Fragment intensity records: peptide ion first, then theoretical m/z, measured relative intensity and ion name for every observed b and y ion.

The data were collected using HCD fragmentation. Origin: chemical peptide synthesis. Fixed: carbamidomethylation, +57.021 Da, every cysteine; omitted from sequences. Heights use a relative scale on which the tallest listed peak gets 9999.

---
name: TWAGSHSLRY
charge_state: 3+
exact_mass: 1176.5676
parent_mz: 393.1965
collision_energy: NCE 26
peaks:
  182.081: 2500  # y1
  288.134: 1100  # b2
  338.182: 1500  # y2
  381.698: 700  # y6++
  410.209: 1999  # y7++
  445.728: 9999  # y8++
  451.266: 600  # y3
  538.298: 1500  # y4
  538.767: 1600  # y9++
  675.357: 600  # y5
  819.411: 800  # y7

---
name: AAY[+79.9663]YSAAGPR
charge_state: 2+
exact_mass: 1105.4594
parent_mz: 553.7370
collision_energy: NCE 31
peaks:
  143.081: 3000  # b2
  175.119: 300  # y1
  272.172: 700  # y2
  329.193: 2900  # y3
  386.111: 7597  # b3
  400.230: 2900  # y4
  471.267: 3401  # y5
  518.218: 2900  # y9++
  549.174: 700  # b4
  558.299: 9301  # y6
  636.207: 400  # b5
  707.244: 200  # b6
  721.363: 9999  # y7
  964.392: 9198  # y8
  1035.430: 600  # y9

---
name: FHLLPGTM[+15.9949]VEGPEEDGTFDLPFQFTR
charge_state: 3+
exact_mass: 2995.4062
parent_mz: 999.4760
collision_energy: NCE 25
peaks:
  175.119: 400  # y1
  276.167: 800  # y2
  285.135: 800  # b2
  398.219: 3000  # b3
  423.235: 1200  # y3
  454.753: 600  # y7++
  457.234: 300  # b8++
  506.768: 100  # b9++
  511.303: 3701  # b4
  551.294: 700  # y4
  571.289: 100  # b10++
  585.801: 200  # y9++
  599.800: 100  # b11++
  636.325: 100  # y10++
  665.377: 100  # b6
  698.362: 400  # y5
  712.848: 300  # b13++
  766.425: 300  # b7
  777.369: 600  # b14++
  795.415: 9999  # y6
  834.882: 600  # b15++
  863.393: 600  # b16++
  899.918: 1200  # y15++
  908.499: 1899  # y7
  913.460: 800  # b8
  913.917: 1300  # b17++
  928.429: 1200  # y16++
  987.451: 600  # b18++
  992.950: 300  # y17++
  1012.528: 1000  # b9
  1023.526: 3000  # y8
  1042.484: 100  # y18++
  1044.965: 1800  # b19++
  1101.507: 1300  # b20++
  1141.571: 1899  # b10
  1170.594: 2199  # y9
  1198.593: 1100  # b11
  1243.563: 1400  # y22++
  1271.642: 500  # y10
  1287.597: 200  # b23++
  1328.663: 1000  # y11
  1424.688: 400  # b13
  1443.690: 800  # y12
  1553.730: 200  # b14
  1572.733: 300  # y13
  1668.757: 200  # b15
  1826.827: 100  # b17
  1855.850: 200  # y16

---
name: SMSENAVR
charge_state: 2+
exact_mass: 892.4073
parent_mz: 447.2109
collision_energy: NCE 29
peaks:
  175.119: 900  # y1
  219.080: 1100  # b2
  274.187: 300  # y2
  306.112: 200  # b3
  338.175: 300  # y6++
  345.224: 1200  # y3
  403.695: 100  # y7++
  459.267: 1700  # y4
  588.310: 1100  # y5
  675.342: 9999  # y6
  806.383: 100  # y7

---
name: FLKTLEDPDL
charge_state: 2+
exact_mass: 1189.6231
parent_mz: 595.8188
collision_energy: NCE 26
peaks:
  132.102: 1899  # y1
  247.129: 1000  # y2
  261.160: 1800  # b2
  344.182: 9198  # y3
  389.255: 800  # b3
  424.232: 1000  # b7++
  459.209: 3401  # y4
  472.758: 500  # b8++
  490.302: 900  # b4
  530.271: 1899  # b9++
  588.251: 200  # y5
  603.386: 1400  # b5
  701.335: 200  # y6
  732.429: 3300  # b6
  802.383: 500  # y7
  847.456: 9999  # b7
  930.478: 5200  # y8
  944.509: 200  # b8
  1043.562: 700  # y9
  1059.536: 5600  # b9

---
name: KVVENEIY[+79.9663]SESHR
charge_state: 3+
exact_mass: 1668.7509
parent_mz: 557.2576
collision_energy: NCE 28
peaks:
  175.119: 1300  # y1
  228.171: 400  # b2
  308.146: 1300  # y5++
  312.178: 500  # y2
  327.239: 600  # b3
  350.187: 500  # b6++
  399.210: 2600  # y3
  429.661: 2400  # y6++
  456.282: 400  # b4
  486.203: 2700  # y7++
  528.253: 1999  # y4
  570.325: 1100  # b5
  607.746: 2099  # y9++
  615.284: 5698  # y5
  672.267: 1800  # y10++
  699.367: 5497  # b6
  721.801: 6201  # y11++
  771.335: 3300  # y12++
  812.451: 3000  # b7
  858.314: 9999  # y6
  971.398: 1800  # y7
  1214.484: 400  # y9

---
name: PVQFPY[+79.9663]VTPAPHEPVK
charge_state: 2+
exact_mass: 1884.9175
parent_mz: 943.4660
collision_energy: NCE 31
peaks:
  147.113: 400  # y1
  197.128: 2300  # b2
  246.181: 100  # y2
  325.187: 9999  # b3
  343.234: 2199  # y3
  472.255: 2600  # b4
  569.308: 300  # b5
  609.336: 200  # y5
  706.388: 3200  # y6
  707.831: 3701  # b12++
  777.425: 100  # y7
  781.376: 1100  # y13++
  812.338: 200  # b6
  874.478: 3200  # y8
  911.406: 200  # b7
  975.526: 1400  # y9
  1074.594: 600  # y10
  1414.677: 5400  # y12
  1543.698: 300  # b13
  1561.745: 1200  # y13

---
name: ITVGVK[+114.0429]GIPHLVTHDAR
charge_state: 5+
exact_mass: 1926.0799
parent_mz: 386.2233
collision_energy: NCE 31
peaks:
  175.119: 800  # y1
  215.139: 1700  # b2
  246.156: 9198  # y2
  249.625: 900  # y4++
  300.148: 1100  # y5++
  316.839: 900  # y8+++
  349.189: 4499  # y9+++
  349.683: 600  # y6++
  361.183: 1899  # y3
  371.229: 700  # b4
  405.891: 200  # y11+++
  406.225: 1800  # y7++
  470.297: 100  # b5
  474.754: 3798  # y8++
  486.604: 900  # y12+++
  498.242: 1700  # y4
  519.627: 1300  # y13+++
  523.281: 9999  # y9++
  538.634: 300  # y14+++
  579.823: 300  # y10++
  599.290: 5497  # y5
  608.333: 3200  # y11++
  698.358: 6401  # y6
  729.402: 1800  # y12++
  769.457: 100  # b7
  778.936: 100  # y13++
  811.442: 4599  # y7
  948.501: 800  # y8
  1045.554: 1800  # y9

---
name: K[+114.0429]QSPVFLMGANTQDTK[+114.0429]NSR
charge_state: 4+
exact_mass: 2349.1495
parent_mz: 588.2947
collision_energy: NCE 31
peaks:
  175.119: 2199  # y1
  262.151: 1500  # y2
  371.204: 1500  # b2
  376.194: 3000  # y3
  401.216: 900  # b6++
  458.236: 3601  # b3
  532.260: 2700  # y8++
  555.289: 1700  # b4
  618.332: 2800  # y4
  624.800: 900  # y10++
  653.311: 3899  # y11++
  654.357: 8900  # b5
  718.831: 3701  # y12++
  719.379: 4899  # y5
  775.373: 1100  # y13++
  801.425: 9999  # b6
  816.396: 1400  # b14++
  834.406: 9198  # y6
  914.509: 2800  # b7
  962.465: 5698  # y7
  1063.513: 3798  # y8
  1177.556: 1899  # y9

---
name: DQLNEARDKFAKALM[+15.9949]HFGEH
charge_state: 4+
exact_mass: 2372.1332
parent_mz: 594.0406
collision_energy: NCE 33
peaks:
  156.077: 9999  # y1
  244.093: 5898  # b2
  285.119: 300  # y2
  313.638: 300  # y5++
  342.141: 800  # y3
  357.177: 400  # b3
  387.155: 100  # y6++
  435.213: 200  # y11+++
  443.697: 200  # y7++
  479.216: 300  # y8++
  489.209: 1000  # y4
  543.263: 500  # y9++
  568.288: 200  # y14+++
  578.782: 800  # y10++
  591.967: 900  # y15+++
  626.268: 1000  # y5
  634.981: 600  # y16+++
  652.316: 1200  # y11++
  672.995: 3100  # y17+++
  710.690: 4799  # y18+++
  740.029: 200  # b19+++
  753.376: 300  # y19+++
  773.304: 300  # y6
  886.388: 300  # y7
  957.425: 400  # y8

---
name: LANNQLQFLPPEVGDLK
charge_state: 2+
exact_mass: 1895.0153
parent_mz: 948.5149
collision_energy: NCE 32
peaks:
  147.113: 200  # y1
  185.128: 200  # b2
  260.197: 400  # y2
  299.171: 200  # b3
  413.214: 400  # b4
  432.245: 500  # y4
  531.314: 600  # y5
  541.273: 700  # b5
  654.357: 300  # b6
  660.356: 200  # y6
  757.409: 1100  # y7
  854.462: 9999  # y8
  929.484: 200  # b8
  967.546: 1300  # y9
  1042.568: 200  # b9
  1114.614: 1000  # y10
  1242.673: 600  # y11
  1355.757: 600  # y12

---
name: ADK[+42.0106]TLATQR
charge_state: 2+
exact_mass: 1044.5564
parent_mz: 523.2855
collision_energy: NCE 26
peaks:
  175.119: 800  # y1
  187.071: 700  # b2
  303.178: 900  # y2
  357.177: 5000  # b3
  404.225: 3601  # y3
  430.253: 5000  # y7++
  458.225: 2099  # b4
  475.262: 7499  # y4
  487.767: 1000  # y8++
  571.309: 800  # b5
  588.346: 7299  # y5
  642.346: 500  # b6
  689.394: 9999  # y6
  743.393: 100  # b7
  859.500: 1200  # y7
  974.527: 100  # y8